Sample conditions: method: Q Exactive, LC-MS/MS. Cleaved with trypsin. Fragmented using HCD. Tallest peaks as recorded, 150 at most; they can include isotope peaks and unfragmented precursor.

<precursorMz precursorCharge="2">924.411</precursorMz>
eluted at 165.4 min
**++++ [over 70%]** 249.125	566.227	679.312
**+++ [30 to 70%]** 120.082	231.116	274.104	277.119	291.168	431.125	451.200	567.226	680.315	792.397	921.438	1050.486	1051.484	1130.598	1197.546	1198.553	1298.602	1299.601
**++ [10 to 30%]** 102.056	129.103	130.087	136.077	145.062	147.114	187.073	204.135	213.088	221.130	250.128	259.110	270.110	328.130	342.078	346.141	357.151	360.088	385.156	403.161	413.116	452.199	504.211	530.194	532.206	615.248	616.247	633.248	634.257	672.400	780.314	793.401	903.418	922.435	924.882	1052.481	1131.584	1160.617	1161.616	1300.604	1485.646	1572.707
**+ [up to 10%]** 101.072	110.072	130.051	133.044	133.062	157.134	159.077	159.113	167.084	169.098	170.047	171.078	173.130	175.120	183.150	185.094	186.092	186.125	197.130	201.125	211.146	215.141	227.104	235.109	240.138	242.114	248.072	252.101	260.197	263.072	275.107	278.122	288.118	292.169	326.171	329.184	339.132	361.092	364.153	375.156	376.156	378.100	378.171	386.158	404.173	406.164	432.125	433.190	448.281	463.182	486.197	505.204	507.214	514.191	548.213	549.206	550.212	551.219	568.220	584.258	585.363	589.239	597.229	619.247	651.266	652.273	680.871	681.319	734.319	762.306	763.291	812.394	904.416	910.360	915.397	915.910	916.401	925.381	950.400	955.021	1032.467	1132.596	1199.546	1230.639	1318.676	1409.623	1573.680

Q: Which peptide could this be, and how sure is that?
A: Q[Deamidated]FSGETFEEIIDC[Carbamidomethyl]SGK (confident, 99%)

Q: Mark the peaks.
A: {"102.056": "a1", "120.082": "F immonium", "129.103": "y1-H2O", "130.087": "y1-NH3", "133.044": "C(cam) immonium", "145.062": "SG internal", "147.114": "y1", "159.077": "GE-CO internal", "186.125": "y2-H2O", "187.073": "GE internal", "204.135": "y2", "235.109": "FS internal", "248.072": "C[Carbamidomethyl]S internal", "249.125": "a2", "250.128": "a2 iso1", "259.110": "b2-H2O", "270.110": "GET-H2O internal", "274.104": "SGE internal", "275.107": "SGE internal iso1", "277.119": "b2", "278.122": "b2 iso1", "288.118": "GET internal", "291.168": "y3", "292.169": "y3 iso1", "346.141": "b3-H2O", "364.153": "b3", "375.156": "SGET internal", "378.171": "ETF internal", "403.161": "b4-H2O", "406.164": "FEE internal", "433.190": "y4-H2O", "451.200": "y4", "507.214": "ETFE internal", "532.206": "b5-H2O", "548.213": "y5-H2O", "549.206": "y5-NH3", "566.227": "y5", "567.226": "y5 iso1", "651.266": "b6", "679.312": "y6", "680.315": "y6 iso1", "681.319": "y6 iso2", "734.319": "y13-NH3^2+", "792.397": "y7", "793.401": "y7 iso1", "910.360": "b8-NH3", "915.397": "prec-H2O^2+", "921.438": "y8", "922.435": "y8 iso1", "1032.467": "y9-H2O", "1050.486": "y9", "1051.484": "y9 iso1", "1052.481": "y9 iso2", "1197.546": "y10", "1198.553": "y10 iso1", "1199.546": "y10 iso2", "1298.602": "y11", "1299.601": "y11 iso1", "1300.604": "y11 iso2", "1409.623": "y12-H2O"}